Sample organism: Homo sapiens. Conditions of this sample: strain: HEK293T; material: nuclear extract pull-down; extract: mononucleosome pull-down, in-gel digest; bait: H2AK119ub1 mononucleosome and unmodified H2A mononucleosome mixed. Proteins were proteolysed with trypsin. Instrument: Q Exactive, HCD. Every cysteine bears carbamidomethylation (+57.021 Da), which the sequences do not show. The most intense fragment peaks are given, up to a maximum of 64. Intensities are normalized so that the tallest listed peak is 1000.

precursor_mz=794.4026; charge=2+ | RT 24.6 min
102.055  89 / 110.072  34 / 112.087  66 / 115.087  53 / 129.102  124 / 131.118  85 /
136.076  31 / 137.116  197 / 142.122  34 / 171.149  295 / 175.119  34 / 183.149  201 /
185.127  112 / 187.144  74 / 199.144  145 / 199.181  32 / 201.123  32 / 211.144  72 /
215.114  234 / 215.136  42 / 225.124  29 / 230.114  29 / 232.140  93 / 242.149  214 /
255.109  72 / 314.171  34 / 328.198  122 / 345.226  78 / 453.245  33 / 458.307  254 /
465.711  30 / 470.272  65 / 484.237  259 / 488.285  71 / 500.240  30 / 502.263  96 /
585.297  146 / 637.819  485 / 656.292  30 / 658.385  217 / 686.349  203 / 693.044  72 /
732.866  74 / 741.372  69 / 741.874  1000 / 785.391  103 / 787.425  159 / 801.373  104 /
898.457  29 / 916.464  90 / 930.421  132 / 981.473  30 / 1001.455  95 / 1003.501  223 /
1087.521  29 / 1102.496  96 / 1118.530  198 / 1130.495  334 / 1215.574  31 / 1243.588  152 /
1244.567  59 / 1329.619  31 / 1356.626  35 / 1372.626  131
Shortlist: unidentified